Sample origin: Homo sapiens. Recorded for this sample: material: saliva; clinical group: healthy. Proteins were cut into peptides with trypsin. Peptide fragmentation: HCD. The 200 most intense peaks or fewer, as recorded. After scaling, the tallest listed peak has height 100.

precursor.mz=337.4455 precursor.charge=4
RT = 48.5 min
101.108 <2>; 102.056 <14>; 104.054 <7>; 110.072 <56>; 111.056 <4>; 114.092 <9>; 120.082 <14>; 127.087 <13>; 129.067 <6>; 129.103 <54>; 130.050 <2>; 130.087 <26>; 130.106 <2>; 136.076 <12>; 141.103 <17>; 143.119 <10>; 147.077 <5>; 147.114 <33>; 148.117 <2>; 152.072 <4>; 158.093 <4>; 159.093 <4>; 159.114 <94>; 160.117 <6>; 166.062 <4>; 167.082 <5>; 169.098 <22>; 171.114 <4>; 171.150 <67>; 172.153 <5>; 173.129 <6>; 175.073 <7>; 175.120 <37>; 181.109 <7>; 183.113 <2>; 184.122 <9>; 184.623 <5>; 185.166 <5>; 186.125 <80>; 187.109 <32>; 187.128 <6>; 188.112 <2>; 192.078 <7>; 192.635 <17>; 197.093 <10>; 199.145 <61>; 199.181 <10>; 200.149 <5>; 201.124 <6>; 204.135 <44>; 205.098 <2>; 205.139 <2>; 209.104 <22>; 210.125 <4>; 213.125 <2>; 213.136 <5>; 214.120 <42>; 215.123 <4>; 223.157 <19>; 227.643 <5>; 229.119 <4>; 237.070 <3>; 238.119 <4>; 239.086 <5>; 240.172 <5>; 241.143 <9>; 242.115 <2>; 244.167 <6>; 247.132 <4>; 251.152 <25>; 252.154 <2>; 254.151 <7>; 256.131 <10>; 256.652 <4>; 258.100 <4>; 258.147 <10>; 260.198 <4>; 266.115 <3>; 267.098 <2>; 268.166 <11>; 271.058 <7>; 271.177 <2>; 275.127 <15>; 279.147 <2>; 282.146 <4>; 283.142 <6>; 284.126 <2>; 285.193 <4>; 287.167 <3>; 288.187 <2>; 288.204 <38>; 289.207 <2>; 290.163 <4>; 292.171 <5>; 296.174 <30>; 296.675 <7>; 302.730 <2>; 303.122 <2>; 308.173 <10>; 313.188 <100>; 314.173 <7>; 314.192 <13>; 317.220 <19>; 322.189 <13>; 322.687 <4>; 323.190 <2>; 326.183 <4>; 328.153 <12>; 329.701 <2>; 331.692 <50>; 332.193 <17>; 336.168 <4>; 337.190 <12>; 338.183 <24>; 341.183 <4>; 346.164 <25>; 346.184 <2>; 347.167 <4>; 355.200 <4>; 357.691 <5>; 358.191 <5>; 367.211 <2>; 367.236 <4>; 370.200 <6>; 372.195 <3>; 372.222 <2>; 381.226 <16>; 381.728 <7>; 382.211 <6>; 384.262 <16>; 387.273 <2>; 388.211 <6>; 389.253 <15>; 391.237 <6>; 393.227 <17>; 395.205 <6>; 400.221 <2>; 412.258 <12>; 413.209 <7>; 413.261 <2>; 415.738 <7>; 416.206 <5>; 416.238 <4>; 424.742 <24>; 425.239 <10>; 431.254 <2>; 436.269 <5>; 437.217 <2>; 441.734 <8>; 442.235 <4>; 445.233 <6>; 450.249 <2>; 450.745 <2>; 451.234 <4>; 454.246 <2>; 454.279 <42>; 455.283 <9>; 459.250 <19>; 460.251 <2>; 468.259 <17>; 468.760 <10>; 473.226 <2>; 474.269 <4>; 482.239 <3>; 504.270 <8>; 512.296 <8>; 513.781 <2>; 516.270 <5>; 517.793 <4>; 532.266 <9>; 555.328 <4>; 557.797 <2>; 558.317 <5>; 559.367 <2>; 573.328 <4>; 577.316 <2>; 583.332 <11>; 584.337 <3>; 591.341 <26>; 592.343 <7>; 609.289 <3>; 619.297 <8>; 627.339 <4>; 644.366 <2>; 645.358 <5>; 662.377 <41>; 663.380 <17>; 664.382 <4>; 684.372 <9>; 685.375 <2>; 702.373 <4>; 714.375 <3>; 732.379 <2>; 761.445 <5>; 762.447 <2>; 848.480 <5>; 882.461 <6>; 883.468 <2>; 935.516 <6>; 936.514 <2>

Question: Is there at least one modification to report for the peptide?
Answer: No modification to report.

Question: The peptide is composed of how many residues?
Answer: It has 13 residues.

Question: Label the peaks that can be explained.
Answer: y(1) 147.11, y(2) 204.14, y(3) 317.22, y(3)++ 159.11, y(4) 454.28, y(4)++ 227.64, y(5) 591.34, y(5)++ 296.17, y(6) 662.38, y(6)++ 331.69, y(7) 761.45, y(7)++ 381.23, y(8) 848.48, y(8)++ 424.74, y(9) 935.52, y(9)++ 468.26, y(10)++ 517.79, b(2) 199.15, b(3) 313.19, b(4) 412.26, y(1)-H2O 129.10, y(1)-NH3 130.09, y(2)-H2O 186.13, y(2)-NH3 187.11, y(4)-H2O 436.27, y(8)-H2O++ 415.74, y(9)-H2O++ 459.25, a(2) 171.15, a(3) 285.19, a(4) 384.26, internal VA-CO 143.12, internal SS-CO 147.08, internal VA 171.11, internal SS 175.07, internal AH-CO 181.11, internal AH 209.10, internal VN 214.12, internal HI-CO 223.16, internal HH-CO 247.13, internal HI 251.15, internal SVA 258.15, internal HH 275.13, internal VAH 308.17, internal AHH 346.16, internal HHI 388.21, internal SVAH 395.21, internal VNVS 400.22, internal VAHH 445.23, imm(K) 101.11, imm(H) 110.07, y(1)-H2O iso1 130.11, y(1) iso1 148.12, a(2) iso1 172.15, y(2)-H2O iso1 187.13, y(2)-NH3 iso1 188.11, b(2) iso1 200.15, y(2) iso1 205.14, internal VN iso1 215.12, internal HI iso1 252.15, y(5)++ iso1 296.68, b(3) iso1 314.19, y(6)++ iso1 332.19, internal AHH iso1 347.17, y(7)++ iso1 381.73, b(4) iso1 413.26, y(8)-H2O++ iso1 416.24, y(4) iso1 455.28, y(9)++ iso1 468.76, y(5) iso1 592.34, y(6) iso1 663.38, y(6) iso2 664.38, y(7) iso1 762.45, y(9) iso1 936.51

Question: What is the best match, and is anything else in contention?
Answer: VVNVSSVAHHIGK
How sure: 99%

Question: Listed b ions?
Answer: b2, b3 and b4.

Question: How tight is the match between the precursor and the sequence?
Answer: Compared with the calculated m/z (337.4439), the error amounts to +4.6 ppm.

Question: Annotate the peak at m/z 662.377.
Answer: m/z 662.377 is identified as y(6), representing the last 6 residues (AHHIGK), charge 1+.